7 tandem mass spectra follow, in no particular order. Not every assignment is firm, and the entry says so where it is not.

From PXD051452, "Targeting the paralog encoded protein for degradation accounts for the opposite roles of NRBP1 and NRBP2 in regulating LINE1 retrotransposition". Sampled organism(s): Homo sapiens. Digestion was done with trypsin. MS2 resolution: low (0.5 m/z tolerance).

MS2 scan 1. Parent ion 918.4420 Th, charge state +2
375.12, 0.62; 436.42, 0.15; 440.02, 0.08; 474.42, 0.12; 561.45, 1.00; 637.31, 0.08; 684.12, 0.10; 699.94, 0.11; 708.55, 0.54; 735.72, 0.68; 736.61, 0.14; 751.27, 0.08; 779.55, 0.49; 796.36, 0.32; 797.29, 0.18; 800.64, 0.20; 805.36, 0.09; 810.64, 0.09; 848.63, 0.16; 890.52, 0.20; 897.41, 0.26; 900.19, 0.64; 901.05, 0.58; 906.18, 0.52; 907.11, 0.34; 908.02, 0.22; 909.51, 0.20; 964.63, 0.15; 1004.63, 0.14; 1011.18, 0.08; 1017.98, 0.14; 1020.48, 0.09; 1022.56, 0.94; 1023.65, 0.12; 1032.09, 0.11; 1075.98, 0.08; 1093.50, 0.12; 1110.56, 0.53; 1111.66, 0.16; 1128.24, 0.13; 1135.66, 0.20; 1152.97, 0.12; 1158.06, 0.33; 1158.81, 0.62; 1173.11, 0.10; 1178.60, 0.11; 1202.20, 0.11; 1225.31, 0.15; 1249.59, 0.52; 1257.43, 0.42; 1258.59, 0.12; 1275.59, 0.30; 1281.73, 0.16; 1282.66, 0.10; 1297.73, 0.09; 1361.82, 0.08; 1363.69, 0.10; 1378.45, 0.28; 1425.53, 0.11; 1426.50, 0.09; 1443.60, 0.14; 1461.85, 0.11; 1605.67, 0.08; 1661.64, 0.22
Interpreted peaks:
| m/z | ion |
|---|---|
| 375.12 | y3 +AER |
| 474.42 | y4 +V |
| 561.45 | y5 +S |
| 708.55 | y6 +F |
| 779.55 | y7 +A |
| 1022.56 | y9 +DQ |
| 1135.66 | y10 +L |
| 1249.59 | y11 +N |
| 1378.45 | y12 +E |
| 1605.67 | y14 +NL |
| 1275.59 | b11 |
| 1461.85 | b13 +SV |
| 1661.64 | b15 +AE |
| 890.52 | y8-NH3 |
| 440.02 | b4-H2O |
| 684.12 | b6-NH3 |
| 796.36 | b7-H2O |
| 1110.56 | b10-H2O |
| 1443.60 | b13-H2O |
| 909.51 | prec-H2O++ |
| 1023.65 | y9 isotope |
| 1111.66 | b10-H2O isotope |
Best match: Q(+0.98)TNLENLDQAFSVAER
Assignment confidence: low
Other candidates: QTN(+0.98)LENLDQAFSVAER (low)
The fragments leave the site open.
Precursor neutral mass: 1834.869 Da

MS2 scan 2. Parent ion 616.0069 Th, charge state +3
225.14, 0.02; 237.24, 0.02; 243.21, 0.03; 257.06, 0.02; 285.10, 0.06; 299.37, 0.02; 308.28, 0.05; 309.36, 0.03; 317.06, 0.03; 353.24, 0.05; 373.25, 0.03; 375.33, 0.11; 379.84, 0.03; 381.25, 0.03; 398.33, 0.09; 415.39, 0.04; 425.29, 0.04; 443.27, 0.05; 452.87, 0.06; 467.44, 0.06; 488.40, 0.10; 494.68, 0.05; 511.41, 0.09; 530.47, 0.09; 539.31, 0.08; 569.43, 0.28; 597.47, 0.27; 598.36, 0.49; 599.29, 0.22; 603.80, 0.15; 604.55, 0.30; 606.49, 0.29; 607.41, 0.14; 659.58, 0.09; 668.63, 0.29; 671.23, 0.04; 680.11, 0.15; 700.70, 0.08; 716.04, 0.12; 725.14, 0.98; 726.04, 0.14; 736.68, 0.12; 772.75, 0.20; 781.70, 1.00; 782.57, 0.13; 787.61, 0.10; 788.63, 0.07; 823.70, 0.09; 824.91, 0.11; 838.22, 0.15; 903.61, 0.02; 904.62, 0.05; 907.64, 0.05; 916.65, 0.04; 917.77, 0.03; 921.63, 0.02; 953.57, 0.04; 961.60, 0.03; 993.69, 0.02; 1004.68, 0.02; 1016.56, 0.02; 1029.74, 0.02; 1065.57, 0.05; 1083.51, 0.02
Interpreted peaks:
| m/z | ion |
|---|---|
| 375.33 | y3 +LSR |
| 488.40 | y4 +I |
| 921.63 | y7 +KW(+3.99)D |
| 668.63 | y11++ |
| 725.14 | y12++ +I |
| 781.70 | y13++ +I |
| 838.22 | y14++ +I |
| 285.10 | b3 +GNI |
| 398.33 | b4 +I |
| 511.41 | b5 +I |
| 598.36 | b6 +S |
| 680.11 | b12++ |
| 736.68 | b13++ +I |
| 903.61 | y7-H2O |
| 904.62 | y7-NH3 |
| 659.58 | y11-H2O++ |
| 716.04 | y12-H2O++ |
| 381.25 | b4-NH3 |
| 907.64 | b9-H2O |
| 599.29 | b6 isotope |
Best match: GNIIISTPEKW(+3.99)DILSR
Assignment confidence: moderate
Other candidates: none close
Precursor neutral mass: 1844.999 Da

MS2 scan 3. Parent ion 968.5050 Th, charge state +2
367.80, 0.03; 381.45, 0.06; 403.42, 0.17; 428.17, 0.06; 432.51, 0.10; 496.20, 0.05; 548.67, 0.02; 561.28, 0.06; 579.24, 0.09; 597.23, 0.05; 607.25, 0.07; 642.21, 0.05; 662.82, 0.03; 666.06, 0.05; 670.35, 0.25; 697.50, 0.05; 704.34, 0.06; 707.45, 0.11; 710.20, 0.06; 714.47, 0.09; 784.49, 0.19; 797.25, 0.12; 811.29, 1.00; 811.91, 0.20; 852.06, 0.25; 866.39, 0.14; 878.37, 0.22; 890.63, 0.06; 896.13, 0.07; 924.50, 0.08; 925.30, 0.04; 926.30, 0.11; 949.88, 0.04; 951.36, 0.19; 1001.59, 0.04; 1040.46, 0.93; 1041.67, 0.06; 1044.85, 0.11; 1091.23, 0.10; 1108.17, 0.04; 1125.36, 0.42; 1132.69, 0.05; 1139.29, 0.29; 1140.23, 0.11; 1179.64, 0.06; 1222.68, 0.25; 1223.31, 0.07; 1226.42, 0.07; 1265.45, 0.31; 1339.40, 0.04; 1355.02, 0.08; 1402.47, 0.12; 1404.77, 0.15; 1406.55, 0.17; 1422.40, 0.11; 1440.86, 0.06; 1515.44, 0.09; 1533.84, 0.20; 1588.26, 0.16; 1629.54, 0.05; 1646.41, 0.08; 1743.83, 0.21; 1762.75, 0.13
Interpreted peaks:
| m/z | ion |
|---|---|
| 403.42 | y3 +LDR |
| 714.47 | y6 +PDV |
| 811.29 | y7 +P |
| 926.30 | y8 +D |
| 1040.46 | y9 +N |
| 1139.29 | y10 +V |
| 1226.42 | y11 +S |
| 670.35 | y12++ +L |
| 1440.86 | y13 +T |
| 496.20 | b5 |
| 597.23 | b6 +T |
| 710.20 | b7 +L |
| 797.25 | b8 +S |
| 1125.36 | b11 +VND |
| 1222.68 | b12 +P |
| 1533.84 | b15 +PDV |
| 697.50 | y6-NH3 |
| 561.28 | y10-H2O++ |
| 579.24 | b6-H2O |
| 878.37 | b9-H2O |
| 1743.83 | b17-H2O |
| 1140.23 | y10 isotope |
Best match: (+26.02)-VLAGETLSVNDPPDVLDR
Assignment confidence: high
Other candidates: none close
Modified residues: an acetaldehyde adduct on the N-terminus
Precursor neutral mass: 1934.995 Da
Residues the ladder does not order: V1-E5, P13-V15, L16-R18

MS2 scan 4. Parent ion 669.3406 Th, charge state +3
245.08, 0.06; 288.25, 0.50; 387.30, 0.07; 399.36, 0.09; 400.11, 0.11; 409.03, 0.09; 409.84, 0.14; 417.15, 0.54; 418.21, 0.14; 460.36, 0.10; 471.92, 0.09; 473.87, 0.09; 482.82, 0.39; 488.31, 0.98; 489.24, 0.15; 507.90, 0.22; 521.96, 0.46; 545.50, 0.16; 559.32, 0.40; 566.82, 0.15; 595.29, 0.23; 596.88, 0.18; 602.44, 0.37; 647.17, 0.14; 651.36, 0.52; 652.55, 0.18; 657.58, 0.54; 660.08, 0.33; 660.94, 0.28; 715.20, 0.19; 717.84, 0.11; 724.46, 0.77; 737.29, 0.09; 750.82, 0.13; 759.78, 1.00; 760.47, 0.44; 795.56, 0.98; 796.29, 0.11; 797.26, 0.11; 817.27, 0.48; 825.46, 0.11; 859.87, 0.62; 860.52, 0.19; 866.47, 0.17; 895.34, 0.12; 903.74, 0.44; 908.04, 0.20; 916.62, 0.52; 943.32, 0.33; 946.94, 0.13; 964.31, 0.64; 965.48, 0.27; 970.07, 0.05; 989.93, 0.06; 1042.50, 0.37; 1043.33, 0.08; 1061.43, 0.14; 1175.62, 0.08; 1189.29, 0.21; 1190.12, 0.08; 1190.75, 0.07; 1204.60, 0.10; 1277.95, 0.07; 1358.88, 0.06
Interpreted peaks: none made
Best match: unidentified
Precursor neutral mass: 2005.000 Da

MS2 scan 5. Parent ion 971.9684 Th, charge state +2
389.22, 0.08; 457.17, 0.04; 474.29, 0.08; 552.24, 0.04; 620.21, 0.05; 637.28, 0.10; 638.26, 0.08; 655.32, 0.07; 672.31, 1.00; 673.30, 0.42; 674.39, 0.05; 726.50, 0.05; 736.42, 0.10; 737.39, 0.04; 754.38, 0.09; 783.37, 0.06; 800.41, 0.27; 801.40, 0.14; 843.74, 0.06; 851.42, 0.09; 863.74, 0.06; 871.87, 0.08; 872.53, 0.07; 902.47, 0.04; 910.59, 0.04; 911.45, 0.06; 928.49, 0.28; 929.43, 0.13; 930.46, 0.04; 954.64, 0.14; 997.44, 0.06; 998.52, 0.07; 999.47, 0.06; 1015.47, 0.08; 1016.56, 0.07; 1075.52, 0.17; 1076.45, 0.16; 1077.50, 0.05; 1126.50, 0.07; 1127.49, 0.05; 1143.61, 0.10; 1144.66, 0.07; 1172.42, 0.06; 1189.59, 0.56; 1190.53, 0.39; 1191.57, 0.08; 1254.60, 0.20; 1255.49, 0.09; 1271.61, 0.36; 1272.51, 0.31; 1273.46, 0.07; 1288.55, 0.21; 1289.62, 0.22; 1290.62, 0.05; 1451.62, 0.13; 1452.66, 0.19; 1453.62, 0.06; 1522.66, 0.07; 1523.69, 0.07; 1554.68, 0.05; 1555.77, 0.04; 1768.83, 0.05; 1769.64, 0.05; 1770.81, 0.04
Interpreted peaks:
| m/z | ion |
|---|---|
| 389.22 | y3 +AE(+14.02)R |
| 672.31 | y6 +PAD |
| 800.41 | y7 +Q |
| 928.49 | y8 +Q |
| 1075.52 | y9 +F |
| 1189.59 | y10 +N |
| 1288.55 | y11 +V |
| 1451.62 | y12 +Y |
| 1522.66 | y13 +A |
| 871.87 | y15++ +GY |
| 754.38 | b7 |
| 1015.47 | b9 +NF |
| 1143.61 | b10 +Q |
| 1271.61 | b11 +Q |
| 1554.68 | b14 +PAD |
| 1768.83 | b16 +AE(+14.02) |
| 783.37 | y7-NH3 |
| 910.59 | y8-H2O |
| 911.45 | y8-NH3 |
| 474.29 | b5-H2O |
| 637.28 | b6-H2O |
| 736.42 | b7-H2O |
| 851.42 | b8-NH3 |
| 997.44 | b9-H2O |
| 998.52 | b9-NH3 |
| 1126.50 | b10-NH3 |
| 1254.60 | b11-NH3 |
| 673.30 | y6 isotope |
| 801.40 | y7 isotope |
| 929.43 | y8 isotope |
| 999.47 | b9-NH3 isotope |
| 1127.49 | b10-NH3 isotope |
| 1144.66 | b10 isotope |
| 1190.53 | y10 isotope |
| 1255.49 | b11-NH3 isotope |
| 1272.51 | b11 isotope |
| 1289.62 | y11 isotope |
| 1523.69 | y13 isotope |
| 1555.77 | b14 isotope |
| 1769.64 | b16 isotope |
Best match: SLGYAYVNFQQPADAE(+14.02)R
Assignment confidence: high
Other candidates: none close
Modified residues: methylation on E16
Formula: C87H127N23O28
Precursor neutral mass: 1941.922 Da
Residues the ladder does not order: S1-L2, G3-Y4, P12-D14, A15-E16

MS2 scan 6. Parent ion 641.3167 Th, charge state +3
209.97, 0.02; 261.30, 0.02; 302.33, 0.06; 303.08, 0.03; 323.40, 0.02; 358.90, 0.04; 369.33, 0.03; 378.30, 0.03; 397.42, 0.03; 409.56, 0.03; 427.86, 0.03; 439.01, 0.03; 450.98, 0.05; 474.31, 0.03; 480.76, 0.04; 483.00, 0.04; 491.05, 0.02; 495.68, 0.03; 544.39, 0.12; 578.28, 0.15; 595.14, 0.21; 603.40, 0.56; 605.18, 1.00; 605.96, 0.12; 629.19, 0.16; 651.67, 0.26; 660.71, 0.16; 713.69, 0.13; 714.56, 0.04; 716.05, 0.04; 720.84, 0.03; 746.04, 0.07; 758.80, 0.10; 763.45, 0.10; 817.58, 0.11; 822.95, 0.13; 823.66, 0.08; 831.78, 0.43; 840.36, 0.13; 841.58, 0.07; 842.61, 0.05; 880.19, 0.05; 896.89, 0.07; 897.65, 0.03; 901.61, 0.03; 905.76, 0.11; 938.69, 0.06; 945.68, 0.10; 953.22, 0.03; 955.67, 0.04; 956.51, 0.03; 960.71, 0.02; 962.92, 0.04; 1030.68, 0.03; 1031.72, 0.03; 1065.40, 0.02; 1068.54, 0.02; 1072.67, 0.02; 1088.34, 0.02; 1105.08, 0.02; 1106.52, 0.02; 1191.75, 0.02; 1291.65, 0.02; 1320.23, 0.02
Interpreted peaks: none made
Best match: unassigned
Precursor neutral mass: 1920.928 Da

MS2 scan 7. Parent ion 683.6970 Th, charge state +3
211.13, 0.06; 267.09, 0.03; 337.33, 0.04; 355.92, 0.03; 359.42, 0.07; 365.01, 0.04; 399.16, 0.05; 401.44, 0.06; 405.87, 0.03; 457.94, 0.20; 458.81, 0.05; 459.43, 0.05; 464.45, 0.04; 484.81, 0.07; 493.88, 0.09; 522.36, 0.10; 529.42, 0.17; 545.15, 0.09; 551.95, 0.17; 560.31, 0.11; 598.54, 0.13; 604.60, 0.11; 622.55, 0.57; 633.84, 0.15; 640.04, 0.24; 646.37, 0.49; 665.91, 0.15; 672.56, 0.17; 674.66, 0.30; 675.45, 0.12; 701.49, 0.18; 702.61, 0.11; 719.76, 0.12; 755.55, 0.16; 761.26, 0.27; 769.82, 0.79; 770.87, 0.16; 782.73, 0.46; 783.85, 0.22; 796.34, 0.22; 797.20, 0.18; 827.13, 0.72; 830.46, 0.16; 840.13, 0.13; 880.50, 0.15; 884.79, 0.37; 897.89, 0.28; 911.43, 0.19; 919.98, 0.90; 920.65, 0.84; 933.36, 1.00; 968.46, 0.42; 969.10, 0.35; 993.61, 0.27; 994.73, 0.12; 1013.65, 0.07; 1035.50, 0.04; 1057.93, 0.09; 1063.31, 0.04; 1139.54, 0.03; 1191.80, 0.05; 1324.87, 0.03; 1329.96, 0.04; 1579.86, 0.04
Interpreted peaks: none made
Best match: not identified
Precursor neutral mass: 2048.069 Da